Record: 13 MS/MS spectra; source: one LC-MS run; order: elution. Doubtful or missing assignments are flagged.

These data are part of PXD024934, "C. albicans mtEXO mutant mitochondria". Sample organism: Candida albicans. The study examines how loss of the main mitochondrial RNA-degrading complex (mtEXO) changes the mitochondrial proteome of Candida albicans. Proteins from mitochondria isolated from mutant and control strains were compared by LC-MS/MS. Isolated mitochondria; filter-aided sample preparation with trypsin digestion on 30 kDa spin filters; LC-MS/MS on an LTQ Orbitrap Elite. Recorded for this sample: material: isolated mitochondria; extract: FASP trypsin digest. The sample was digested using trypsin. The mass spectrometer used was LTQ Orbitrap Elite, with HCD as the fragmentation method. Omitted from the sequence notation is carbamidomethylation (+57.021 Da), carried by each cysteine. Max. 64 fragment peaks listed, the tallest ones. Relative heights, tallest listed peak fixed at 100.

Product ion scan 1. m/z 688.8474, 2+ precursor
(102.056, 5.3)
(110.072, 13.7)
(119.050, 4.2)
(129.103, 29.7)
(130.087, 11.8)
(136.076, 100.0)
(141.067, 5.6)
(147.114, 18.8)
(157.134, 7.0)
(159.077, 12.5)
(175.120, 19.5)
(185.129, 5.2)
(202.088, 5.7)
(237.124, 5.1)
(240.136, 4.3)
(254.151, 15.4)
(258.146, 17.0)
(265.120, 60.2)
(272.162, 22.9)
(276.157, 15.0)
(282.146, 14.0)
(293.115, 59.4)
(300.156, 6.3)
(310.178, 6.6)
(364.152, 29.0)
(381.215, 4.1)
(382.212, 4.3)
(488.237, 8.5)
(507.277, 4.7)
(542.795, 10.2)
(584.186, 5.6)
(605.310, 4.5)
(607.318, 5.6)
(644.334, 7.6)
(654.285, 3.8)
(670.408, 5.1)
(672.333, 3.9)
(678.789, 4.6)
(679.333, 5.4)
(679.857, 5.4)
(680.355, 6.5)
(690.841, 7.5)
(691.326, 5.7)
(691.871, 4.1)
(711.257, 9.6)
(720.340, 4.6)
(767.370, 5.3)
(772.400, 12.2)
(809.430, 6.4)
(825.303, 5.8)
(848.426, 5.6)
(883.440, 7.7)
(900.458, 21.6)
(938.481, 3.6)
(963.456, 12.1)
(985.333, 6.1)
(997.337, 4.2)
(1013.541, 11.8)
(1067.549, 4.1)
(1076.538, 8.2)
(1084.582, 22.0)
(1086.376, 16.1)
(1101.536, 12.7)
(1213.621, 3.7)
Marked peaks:
147.114 y1
276.157 y2
488.237 y4
644.334 y5
772.400 y6
900.458 y7
1013.541 y8
507.277 y8 2+
1084.582 y9
542.795 y9 2+
1213.621 y10
607.318 y10 2+
293.115 b2
364.152 b3
1101.536 b9
129.103 y1-H2O
130.087 y1-NH3
258.146 y2-H2O
883.440 y7-NH3
1067.549 y9-NH3
265.120 a2
157.134 int AL-CO
185.129 int AL
102.056 E immonium
136.076 Y immonium
Putative peptide: YEALQQRPDEK, 99%
Chemical formula: C59H93N17O21 | Matched intensity: 63% | Protein's organism: Candida albicans

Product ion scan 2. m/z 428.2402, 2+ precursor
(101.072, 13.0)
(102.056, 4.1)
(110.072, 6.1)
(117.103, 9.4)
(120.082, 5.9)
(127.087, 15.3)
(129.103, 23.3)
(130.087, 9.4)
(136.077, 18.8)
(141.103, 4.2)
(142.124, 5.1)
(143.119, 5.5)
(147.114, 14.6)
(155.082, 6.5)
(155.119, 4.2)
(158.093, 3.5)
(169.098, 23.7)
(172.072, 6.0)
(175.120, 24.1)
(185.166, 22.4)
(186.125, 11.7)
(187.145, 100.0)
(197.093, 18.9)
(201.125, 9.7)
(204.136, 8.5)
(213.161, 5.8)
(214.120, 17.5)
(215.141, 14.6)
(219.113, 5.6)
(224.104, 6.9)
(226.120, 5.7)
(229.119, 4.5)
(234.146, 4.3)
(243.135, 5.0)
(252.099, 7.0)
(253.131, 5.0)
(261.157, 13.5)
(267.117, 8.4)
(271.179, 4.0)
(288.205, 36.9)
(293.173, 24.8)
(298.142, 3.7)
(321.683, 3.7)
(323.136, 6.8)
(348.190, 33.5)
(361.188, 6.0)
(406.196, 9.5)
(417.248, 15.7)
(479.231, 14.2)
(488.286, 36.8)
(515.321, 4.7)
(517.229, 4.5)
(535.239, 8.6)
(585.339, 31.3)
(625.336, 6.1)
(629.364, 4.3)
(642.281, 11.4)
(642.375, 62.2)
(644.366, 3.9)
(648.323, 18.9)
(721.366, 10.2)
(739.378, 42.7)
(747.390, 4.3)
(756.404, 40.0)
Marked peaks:
175.120 y1
288.205 y2
417.248 y3
488.286 y4
585.339 y5
293.173 y5 2+
321.683 y6 2+
756.404 y7
214.120 b2
158.093 y1-NH3
271.179 y2-NH3
625.336 y6-NH3
739.378 y7-NH3
197.093 b2-NH3
253.131 b3-H2O
186.125 a2
226.120 int GPA
298.142 int PAE
102.056 E immonium
Putative peptide: VNGPAELR, 99%
Chemical formula: C36H62N12O12 | Matched intensity: 36% | Protein's organism: Candida albicans

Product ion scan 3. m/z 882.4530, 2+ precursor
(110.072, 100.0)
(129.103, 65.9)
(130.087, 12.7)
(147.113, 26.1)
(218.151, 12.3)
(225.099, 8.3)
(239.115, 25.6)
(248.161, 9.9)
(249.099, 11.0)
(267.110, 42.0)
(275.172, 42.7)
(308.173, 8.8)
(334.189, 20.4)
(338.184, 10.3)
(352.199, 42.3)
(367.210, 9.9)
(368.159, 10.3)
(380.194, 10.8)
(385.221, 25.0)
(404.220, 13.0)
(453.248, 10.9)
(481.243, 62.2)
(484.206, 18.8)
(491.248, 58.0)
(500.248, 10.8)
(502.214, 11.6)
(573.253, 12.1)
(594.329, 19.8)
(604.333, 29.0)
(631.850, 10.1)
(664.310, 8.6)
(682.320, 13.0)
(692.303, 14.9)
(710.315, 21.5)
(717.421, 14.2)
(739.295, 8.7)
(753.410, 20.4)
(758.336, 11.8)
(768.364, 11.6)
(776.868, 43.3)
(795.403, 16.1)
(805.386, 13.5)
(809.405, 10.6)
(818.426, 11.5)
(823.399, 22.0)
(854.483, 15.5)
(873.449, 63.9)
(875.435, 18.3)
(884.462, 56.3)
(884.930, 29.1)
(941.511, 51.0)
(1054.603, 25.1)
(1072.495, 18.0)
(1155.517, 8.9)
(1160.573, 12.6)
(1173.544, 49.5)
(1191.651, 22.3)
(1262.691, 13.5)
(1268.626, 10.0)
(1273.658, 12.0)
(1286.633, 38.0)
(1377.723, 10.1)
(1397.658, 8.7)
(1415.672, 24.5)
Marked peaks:
147.113 y1
218.151 y2
275.172 y3
404.220 y4
491.248 y5
604.333 y6
717.421 y7
854.483 y8
941.511 y9
1054.603 y10
1191.651 y11
1262.691 y12
631.850 y12 2+
1377.723 y13
753.410 y14 2+
502.214 b4
573.253 b5
710.315 b6
823.399 b7
1160.573 b10
1273.658 b11
809.405 b15 2+
129.103 y1-H2O
130.087 y1-NH3
484.206 b4-H2O
692.303 b6-H2O
805.386 b7-H2O
682.320 a6
795.403 a7
873.449 prec-H2O 2+
225.099 int SH
338.184 int HIS
110.072 H immonium
Putative peptide: EEKDAHISHIISEGAK, 99%
Chemical formula: C75H122N22O27 | Matched intensity: 54% | Protein's organism: Candida albicans

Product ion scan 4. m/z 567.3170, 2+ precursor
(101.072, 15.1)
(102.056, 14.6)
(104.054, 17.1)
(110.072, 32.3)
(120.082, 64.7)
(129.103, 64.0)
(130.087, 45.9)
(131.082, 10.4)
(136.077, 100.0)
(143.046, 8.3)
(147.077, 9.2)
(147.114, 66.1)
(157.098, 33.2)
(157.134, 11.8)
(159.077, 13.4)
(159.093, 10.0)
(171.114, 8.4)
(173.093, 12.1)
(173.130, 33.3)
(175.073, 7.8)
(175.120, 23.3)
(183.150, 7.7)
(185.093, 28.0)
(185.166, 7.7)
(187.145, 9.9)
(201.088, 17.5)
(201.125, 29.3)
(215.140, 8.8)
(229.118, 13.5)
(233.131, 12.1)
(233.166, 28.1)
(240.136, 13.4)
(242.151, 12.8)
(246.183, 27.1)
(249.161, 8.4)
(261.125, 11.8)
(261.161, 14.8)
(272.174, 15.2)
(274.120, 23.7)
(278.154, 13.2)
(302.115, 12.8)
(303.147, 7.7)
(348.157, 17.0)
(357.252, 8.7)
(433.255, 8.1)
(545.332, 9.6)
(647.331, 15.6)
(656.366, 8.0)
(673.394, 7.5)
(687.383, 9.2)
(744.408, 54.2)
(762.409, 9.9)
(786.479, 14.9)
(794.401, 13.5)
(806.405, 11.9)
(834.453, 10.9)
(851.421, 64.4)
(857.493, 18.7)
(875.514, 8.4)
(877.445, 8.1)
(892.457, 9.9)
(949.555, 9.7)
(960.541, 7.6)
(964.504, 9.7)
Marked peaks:
147.114 y1
246.183 y2
545.332 y5
673.394 y6
786.479 y7
185.093 b2
348.157 b3
129.103 y1-H2O
130.087 y1-NH3
656.366 y6-NH3
157.098 a2
101.072 Q immonium
136.077 Y immonium
Putative peptide: SPYLQALDVK, 99%
Chemical formula: C52H84N12O16 | Matched intensity: 35% | Protein's organism: Candida albicans

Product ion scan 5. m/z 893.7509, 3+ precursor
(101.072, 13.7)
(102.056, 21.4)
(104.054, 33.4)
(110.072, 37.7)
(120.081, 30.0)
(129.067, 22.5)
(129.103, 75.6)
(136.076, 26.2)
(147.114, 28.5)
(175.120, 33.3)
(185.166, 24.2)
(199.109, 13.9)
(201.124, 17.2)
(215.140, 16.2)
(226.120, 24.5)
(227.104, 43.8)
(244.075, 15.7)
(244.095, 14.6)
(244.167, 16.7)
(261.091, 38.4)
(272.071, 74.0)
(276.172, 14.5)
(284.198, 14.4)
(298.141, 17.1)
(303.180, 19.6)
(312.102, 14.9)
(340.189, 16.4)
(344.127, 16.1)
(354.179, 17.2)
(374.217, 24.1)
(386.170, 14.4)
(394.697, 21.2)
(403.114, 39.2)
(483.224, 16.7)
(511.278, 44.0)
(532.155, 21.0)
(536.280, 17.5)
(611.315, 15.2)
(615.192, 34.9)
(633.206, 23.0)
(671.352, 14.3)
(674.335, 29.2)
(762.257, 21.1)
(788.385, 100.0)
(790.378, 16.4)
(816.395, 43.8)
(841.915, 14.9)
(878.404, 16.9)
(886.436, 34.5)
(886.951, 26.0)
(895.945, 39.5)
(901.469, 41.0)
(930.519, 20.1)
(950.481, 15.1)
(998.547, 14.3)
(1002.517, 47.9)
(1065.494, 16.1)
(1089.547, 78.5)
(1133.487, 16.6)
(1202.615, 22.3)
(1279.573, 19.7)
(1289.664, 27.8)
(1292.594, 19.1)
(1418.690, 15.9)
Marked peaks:
175.120 y1
303.180 y2
374.217 y3
511.278 y4
674.335 y5
788.385 y6
394.697 y6 2+
901.469 y7
1002.517 y8
1089.547 y9
1202.615 y10
1289.664 y11
1418.690 y12
886.436 y15 2+
950.481 y16 2+
272.071 b2
403.114 b3
532.155 b4
633.206 b5
1133.487 b9
536.280 y9-H2O 2+
615.192 b5-H2O
762.257 b6-H2O
244.075 a2
201.124 int SL
215.140 int TI
226.120 int PQ
261.091 int ME
276.172 int FK
354.179 int PQQ
386.170 int QQE
483.224 int PQQE
101.072 Q immonium
102.056 E immonium
104.054 M immonium
110.072 H immonium
120.081 F immonium
136.076 Y immonium
Putative peptide: [Gln->pyro-Glu]-QCMETFKPQQESLSTINYHAQR, 99%
Chemical formula: C114H175N33O38S2 | Matched intensity: 66% | Protein's organism: Candida albicans

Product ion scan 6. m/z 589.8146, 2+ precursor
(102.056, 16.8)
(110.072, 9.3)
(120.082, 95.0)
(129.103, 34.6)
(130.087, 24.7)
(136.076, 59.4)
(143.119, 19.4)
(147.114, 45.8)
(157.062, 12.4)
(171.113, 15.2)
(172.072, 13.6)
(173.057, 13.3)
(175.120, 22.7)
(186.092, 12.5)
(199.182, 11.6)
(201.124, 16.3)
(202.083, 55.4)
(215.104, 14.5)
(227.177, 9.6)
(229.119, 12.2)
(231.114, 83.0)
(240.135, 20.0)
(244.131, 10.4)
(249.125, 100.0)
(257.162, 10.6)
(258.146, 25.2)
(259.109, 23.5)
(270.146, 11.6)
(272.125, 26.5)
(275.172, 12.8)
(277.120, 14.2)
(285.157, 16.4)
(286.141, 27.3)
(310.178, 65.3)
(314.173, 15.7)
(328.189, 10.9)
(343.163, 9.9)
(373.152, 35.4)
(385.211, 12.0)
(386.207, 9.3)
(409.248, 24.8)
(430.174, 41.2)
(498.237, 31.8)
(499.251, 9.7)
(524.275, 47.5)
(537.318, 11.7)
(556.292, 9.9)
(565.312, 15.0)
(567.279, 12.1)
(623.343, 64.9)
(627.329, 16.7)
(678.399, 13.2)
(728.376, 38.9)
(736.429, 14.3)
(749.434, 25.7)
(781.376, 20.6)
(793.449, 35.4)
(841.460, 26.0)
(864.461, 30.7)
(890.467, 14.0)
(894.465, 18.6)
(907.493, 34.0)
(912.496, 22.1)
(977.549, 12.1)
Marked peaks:
175.120 y1
565.312 y4
678.399 y5
749.434 y6
864.461 y7
977.549 y8
202.083 b2
136.076 Y immonium
Putative peptide: SNIDALINYR, 90%
Chemical formula: C51H83N15O17 | Matched intensity: 14% | Protein's organism: Candida albicans

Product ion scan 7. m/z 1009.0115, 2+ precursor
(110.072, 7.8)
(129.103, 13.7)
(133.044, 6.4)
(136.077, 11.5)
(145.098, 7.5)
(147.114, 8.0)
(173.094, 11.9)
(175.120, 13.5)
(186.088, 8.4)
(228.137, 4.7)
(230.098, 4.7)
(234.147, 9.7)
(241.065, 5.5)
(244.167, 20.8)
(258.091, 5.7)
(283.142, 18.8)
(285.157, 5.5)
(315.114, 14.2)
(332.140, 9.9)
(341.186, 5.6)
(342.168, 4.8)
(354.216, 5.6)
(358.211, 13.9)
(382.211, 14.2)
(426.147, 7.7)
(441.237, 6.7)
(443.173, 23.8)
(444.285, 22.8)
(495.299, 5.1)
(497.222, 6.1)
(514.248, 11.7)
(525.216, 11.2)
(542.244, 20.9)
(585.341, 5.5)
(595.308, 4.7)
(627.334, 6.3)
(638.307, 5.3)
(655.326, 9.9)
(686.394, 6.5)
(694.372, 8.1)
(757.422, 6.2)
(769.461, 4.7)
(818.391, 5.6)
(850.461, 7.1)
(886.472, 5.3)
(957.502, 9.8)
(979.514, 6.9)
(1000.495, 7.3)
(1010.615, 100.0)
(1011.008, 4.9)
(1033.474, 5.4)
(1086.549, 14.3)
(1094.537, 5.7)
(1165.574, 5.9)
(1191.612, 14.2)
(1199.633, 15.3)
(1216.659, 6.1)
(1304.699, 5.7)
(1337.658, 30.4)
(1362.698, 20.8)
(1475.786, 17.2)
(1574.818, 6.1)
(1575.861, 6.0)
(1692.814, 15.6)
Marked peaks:
147.114 y1
244.167 y2
358.211 y3
585.341 y5
686.394 y6
757.422 y7
886.472 y8
957.502 y9
1086.549 y10
1199.633 y11
1362.698 y12
1475.786 y13
258.091 b2
315.114 b3
443.173 b4
542.244 b5
655.326 b6
818.391 b7
129.103 y1-H2O
341.186 y3-NH3
426.147 b4-NH3
525.216 b5-NH3
638.307 b6-NH3
133.044 a1
230.098 a2
514.248 a5
627.334 a6
1000.495 prec-NH3 2+
145.098 int AT-CO
173.094 int AT
186.088 int GQ
228.137 int QV
283.142 int PGQ
285.157 int GQV
382.211 int PGQV
495.299 int PGQVI
136.077 Y immonium
Putative peptide: CPGQVIYLEAEATNINPK, 99%
Chemical formula: C88H141N23O29S | Matched intensity: 54% | Protein's organism: Candida albicans

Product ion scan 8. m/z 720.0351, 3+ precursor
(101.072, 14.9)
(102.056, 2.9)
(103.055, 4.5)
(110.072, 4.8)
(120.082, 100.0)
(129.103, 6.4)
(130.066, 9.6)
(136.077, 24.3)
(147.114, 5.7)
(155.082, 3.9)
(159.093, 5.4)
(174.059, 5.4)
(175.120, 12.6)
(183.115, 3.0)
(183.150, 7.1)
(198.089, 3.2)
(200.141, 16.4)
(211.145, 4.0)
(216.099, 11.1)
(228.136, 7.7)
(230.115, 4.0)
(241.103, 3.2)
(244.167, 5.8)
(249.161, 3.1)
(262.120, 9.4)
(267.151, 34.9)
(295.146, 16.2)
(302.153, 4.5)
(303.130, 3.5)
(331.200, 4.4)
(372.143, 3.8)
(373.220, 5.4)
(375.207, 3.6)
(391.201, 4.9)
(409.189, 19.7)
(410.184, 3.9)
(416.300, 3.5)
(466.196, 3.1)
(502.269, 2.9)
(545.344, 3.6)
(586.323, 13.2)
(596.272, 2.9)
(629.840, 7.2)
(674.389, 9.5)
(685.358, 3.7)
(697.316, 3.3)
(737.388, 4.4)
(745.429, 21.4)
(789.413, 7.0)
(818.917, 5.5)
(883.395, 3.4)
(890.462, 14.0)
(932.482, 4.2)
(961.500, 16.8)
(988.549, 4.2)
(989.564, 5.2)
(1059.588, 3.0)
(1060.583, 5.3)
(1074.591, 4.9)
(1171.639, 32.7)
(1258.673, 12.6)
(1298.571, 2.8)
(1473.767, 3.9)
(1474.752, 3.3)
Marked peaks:
175.120 y1
416.300 y3
545.344 y4
674.389 y5
789.413 y6
890.462 y7
961.500 y8
1074.591 y9
1171.639 y10
586.323 y10 2+
1258.673 y11
629.840 y11 2+
1473.767 y13
737.388 y13 2+
818.917 y14 2+
932.482 y16 2+
295.146 b2
409.189 b3
200.141 y3-NH3 2+
685.358 y12-NH3 2+
267.151 a2
183.150 int PL-CO
198.089 int SQ-H2O
211.145 int PL
216.099 int SQ
228.136 int NL
262.120 int FN
303.130 int SQS
375.207 int FNL
391.201 int NLY
466.196 int YSQS
101.072 Q immonium
102.056 E immonium
120.082 F immonium
136.077 Y immonium
Putative peptide: FFNLYSQSPLATDEELKR, 99%
Chemical formula: C98H148N24O31 | Matched intensity: 76% | Protein's organism: Candida albicans
Probably co-isolated: LESHETWTQEGIPGFLSPK (3+), giving y1 147.114, y2 244.167, y3 331.200, b5 596.272, b6 697.316, y7 745.429, b7 883.395, b11 1298.571

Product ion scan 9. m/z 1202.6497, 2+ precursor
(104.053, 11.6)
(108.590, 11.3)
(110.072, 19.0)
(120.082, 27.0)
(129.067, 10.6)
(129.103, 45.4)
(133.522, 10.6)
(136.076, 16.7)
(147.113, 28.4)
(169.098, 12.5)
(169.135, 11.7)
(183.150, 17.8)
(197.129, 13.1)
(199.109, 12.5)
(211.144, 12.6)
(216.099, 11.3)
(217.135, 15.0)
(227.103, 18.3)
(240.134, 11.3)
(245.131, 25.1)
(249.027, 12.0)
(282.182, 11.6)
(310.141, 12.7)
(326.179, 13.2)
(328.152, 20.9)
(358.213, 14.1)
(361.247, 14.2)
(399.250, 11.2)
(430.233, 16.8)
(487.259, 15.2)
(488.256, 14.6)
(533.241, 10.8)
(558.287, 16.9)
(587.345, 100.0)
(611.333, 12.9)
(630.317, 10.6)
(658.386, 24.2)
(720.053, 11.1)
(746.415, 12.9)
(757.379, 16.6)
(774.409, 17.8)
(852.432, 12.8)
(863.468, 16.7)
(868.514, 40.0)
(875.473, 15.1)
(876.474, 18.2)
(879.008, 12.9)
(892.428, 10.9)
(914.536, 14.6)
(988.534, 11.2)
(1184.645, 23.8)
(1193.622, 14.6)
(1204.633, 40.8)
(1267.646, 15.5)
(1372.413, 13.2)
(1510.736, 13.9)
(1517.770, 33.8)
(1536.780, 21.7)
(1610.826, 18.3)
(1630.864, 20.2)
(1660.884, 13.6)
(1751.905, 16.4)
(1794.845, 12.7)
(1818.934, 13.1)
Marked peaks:
147.113 y1
361.247 y3
587.345 y5
658.386 y6
868.514 y8
1184.645 y12
1517.770 y15
1630.864 y16
774.409 b7
988.534 b9
1536.780 b15
129.103 y1-H2O
282.182 b3-NH3
757.379 b7-NH3
746.415 a7
1193.622 prec-H2O 2+
216.099 int GSA
310.141 int PET-H2O
328.152 int PET
104.053 M immonium
120.082 F immonium
Putative peptide: KIGFDNVITMTTGSAPIAPETIK, 90%
Chemical formula: C107H178N26O34S | Matched intensity: 45% | Protein's organism: Candida albicans

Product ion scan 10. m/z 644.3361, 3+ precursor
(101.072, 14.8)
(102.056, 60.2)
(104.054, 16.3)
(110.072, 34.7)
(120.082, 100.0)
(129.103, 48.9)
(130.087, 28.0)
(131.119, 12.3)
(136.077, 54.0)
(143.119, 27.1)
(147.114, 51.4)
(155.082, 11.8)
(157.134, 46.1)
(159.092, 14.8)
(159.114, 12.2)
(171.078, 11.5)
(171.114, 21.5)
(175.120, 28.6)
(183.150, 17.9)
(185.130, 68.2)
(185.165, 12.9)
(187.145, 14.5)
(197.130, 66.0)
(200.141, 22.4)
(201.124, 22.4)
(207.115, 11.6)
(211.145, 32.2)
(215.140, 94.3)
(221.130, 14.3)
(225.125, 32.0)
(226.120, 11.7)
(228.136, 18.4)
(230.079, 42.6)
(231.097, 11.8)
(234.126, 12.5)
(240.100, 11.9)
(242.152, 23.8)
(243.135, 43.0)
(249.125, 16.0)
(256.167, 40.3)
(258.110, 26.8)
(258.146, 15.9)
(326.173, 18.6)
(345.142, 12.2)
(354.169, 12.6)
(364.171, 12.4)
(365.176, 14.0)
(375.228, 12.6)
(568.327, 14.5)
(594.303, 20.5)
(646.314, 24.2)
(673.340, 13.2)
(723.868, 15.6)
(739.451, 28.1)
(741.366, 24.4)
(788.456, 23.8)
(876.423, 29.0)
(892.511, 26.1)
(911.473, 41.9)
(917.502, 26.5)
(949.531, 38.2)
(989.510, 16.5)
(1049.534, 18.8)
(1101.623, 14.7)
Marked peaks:
147.114 y1
876.423 y7
989.510 y8
673.340 y11 2+
723.868 y12 2+
243.135 b2
129.103 y1-H2O
130.087 y1-NH3
258.146 y2-H2O
225.125 b2-H2O
354.169 b3-H2O
102.056 a1
215.140 a2
345.142 int TEN
101.072 Q immonium
110.072 H immonium
120.082 F immonium
Putative peptide: ELELTENLLHQFSTEK, 45%; alternatively EIELTENLLHQFSTEK, 45%
Probably co-isolated: IAALESAGVVVEK (2+), giving b2 185.130, b3 256.167, y3 375.228, y8 788.456, y9 917.502, y11 1101.623

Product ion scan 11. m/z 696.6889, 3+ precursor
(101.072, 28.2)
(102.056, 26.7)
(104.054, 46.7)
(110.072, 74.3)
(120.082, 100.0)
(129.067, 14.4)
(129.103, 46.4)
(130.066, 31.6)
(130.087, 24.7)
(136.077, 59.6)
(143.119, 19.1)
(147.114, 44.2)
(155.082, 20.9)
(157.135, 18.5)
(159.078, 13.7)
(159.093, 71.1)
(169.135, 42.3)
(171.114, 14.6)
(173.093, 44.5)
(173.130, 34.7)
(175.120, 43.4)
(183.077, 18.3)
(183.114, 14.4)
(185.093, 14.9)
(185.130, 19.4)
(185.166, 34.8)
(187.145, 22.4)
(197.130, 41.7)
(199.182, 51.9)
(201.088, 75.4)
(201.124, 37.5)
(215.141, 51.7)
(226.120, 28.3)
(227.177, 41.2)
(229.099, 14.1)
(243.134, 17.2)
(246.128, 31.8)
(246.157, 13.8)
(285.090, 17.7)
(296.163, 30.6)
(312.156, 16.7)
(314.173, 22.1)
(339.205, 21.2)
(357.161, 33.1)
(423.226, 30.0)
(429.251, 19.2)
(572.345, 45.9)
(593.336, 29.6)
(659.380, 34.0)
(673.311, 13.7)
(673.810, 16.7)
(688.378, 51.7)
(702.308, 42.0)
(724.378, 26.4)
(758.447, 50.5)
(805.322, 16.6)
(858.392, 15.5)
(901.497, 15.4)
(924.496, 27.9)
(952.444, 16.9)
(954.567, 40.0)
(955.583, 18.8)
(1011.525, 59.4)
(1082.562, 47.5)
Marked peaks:
147.114 y1
572.345 y5
659.380 y6
758.447 y7
954.567 y9
243.134 b2
129.103 y1-H2O
130.087 y1-NH3
312.156 b3-H2O
102.056 a1
215.141 a2
339.205 int PQI
357.161 int PMQ
101.072 Q immonium
104.054 M immonium
120.082 F immonium
159.093 W immonium
Putative peptide: EISPMQFWDPVVSPQISK, 90%
Chemical formula: C96H146N22O28S | Matched intensity: 33% | Protein's organism: Candida albicans

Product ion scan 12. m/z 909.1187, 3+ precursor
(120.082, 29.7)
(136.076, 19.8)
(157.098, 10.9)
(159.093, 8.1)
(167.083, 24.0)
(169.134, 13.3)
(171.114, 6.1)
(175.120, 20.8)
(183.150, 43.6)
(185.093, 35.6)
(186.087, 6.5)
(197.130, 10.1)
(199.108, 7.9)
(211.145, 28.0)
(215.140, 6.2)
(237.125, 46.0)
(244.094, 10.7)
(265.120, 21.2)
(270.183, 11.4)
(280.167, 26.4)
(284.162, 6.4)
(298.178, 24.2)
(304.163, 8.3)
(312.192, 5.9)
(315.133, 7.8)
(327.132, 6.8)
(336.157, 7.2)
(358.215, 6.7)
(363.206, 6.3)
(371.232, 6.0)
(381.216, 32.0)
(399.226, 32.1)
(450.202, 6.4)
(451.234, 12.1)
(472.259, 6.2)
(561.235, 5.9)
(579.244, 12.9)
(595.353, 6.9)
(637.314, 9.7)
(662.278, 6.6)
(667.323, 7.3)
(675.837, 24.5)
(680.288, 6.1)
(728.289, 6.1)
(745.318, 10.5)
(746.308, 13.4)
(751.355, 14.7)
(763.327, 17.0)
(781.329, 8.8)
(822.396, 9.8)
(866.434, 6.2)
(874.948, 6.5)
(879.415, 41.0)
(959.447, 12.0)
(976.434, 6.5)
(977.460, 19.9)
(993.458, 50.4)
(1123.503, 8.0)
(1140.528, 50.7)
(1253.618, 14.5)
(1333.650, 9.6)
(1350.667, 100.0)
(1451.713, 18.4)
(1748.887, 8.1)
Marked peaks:
175.120 y1
304.163 y2
451.234 y3
637.314 y4
751.355 y5
822.396 y6
879.415 y7
993.458 y8
1140.528 y9
1253.618 y10
1350.667 y11
675.837 y11 2+
1451.713 y12
1748.887 y15
874.948 y15 2+
265.120 b2
336.157 b3
450.202 b4
579.244 b5
680.288 b6
977.460 b9
976.434 y8-NH3
1123.503 y9-NH3
1333.650 y11-NH3
667.323 y11-NH3 2+
866.434 y15-NH3 2+
561.235 b5-H2O
662.278 b6-H2O
763.327 b7-H2O
959.447 b9-H2O
237.125 a2
157.098 int PS-CO
167.083 int PS-H2O
169.134 int PV-CO
171.114 int TP-CO
183.150 int PL-CO
185.093 int PS
186.087 int AN
197.130 int PV
199.108 int TP
211.145 int PL
215.140 int IT
244.094 int NE
280.167 int TPV-H2O
284.162 int VPS
298.178 int TPV
312.192 int ITP
315.133 int ANE
358.215 int PLF
381.216 int PVPS
399.226 int TTPV
472.259 int PLFN
120.082 F immonium
136.076 Y immonium
159.093 W immonium
Putative peptide: TYANETTPVPSITPLFNGANWFER, 99%
Chemical formula: C125H181N31O38 | Matched intensity: 93% | Protein's organism: Candida albicans

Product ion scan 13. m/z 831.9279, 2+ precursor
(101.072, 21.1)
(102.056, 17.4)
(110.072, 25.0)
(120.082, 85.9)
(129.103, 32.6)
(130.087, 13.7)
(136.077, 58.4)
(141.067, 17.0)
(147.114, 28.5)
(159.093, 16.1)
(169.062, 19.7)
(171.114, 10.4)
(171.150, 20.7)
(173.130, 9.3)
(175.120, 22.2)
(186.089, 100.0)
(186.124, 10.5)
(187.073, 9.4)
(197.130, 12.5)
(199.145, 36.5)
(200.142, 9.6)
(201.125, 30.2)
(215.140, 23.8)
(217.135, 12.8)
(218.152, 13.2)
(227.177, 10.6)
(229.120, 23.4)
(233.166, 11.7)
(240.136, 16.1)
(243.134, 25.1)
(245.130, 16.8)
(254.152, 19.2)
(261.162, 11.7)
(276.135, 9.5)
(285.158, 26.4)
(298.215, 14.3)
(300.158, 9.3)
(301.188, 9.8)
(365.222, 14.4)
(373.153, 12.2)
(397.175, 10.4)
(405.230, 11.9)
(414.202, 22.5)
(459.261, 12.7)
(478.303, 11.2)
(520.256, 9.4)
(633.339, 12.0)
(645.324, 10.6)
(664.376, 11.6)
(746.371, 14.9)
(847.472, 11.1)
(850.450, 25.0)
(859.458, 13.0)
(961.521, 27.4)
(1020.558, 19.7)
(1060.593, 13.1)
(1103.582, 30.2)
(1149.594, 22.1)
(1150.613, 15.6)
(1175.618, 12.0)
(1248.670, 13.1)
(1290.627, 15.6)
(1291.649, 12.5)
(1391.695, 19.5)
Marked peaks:
175.120 y1
405.230 y3
520.256 y4
633.339 y5
847.472 y7
961.521 y8
1060.593 y9
1175.618 y10
1290.627 y11
1391.695 y12
141.067 b2-H2O
254.152 b3-H2O
Putative peptide: GTITDDVNTILDVMR, 99%
Chemical formula: C69H119N19O26S | Matched intensity: 15% | Protein's organism: Candida albicans
Probably co-isolated: ANVEVEGIWADLFAK (2+), giving y1 147.114, b2 186.089, y2 218.152, b3 285.158, y3 365.222, b4 414.202, y4 478.303, y7 850.450, y9 1020.558, y10 1149.594, y11 1248.670